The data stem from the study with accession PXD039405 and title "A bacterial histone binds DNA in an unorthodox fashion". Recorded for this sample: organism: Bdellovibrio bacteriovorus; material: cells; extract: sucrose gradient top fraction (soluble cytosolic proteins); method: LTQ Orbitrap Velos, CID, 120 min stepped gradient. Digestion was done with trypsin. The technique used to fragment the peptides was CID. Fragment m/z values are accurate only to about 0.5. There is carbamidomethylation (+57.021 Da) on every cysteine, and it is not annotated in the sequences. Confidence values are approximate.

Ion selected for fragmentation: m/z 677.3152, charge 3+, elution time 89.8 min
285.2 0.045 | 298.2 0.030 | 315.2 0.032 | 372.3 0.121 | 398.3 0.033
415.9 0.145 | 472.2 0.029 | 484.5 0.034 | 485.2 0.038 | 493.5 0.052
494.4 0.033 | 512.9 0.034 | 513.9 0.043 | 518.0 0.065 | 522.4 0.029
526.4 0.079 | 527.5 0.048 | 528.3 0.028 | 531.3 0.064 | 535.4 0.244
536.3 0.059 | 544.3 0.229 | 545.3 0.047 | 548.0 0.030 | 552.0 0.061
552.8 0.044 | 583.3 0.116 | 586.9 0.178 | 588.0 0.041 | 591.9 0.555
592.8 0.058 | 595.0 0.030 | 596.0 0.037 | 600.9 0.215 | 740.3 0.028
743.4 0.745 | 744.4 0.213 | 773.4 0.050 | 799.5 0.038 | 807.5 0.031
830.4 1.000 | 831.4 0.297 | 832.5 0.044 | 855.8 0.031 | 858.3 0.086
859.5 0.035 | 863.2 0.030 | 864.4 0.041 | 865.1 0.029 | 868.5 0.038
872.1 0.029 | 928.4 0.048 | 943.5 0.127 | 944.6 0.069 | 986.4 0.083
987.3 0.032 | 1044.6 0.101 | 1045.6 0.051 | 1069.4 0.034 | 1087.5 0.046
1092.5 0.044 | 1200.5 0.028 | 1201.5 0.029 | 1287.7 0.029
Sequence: FHDGSQWQTISPDNEIR 99%
Modified residues: none
Precursor error: -2.6 ppm
Matched intensity: 75%
Cleavages seen: 8 of 16
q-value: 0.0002
Protein: Cell wall surface anchor family protein (Bd2582, Q6MK32)
Organism: Bdellovibrio bacteriovorus
Observed mass: 2028.924 Da
Interpreted peaks: y4 = 531.3 | y6 = 743.4 | y6++ = 372.3 | y7 = 830.4 | y7++ = 415.9 | y8 = 943.5 | y8++ = 472.2 | y9 = 1044.6 | y10++ = 586.9 | b2 = 285.2 | b7 = 858.3 | b8 = 986.4 | b9 = 1087.5 | b10 = 1200.5 | b10++ = 600.9 | b11 = 1287.7 | b16++ = 928.4 | b9-H2O++ = 535.4 | b10-H2O++ = 591.9 | b5 or b9++ = 544.3 | y6 isotope = 744.4 | y7 isotope = 831.4 | y8 isotope = 944.6 | b8 isotope = 987.3 | y9 isotope = 1045.6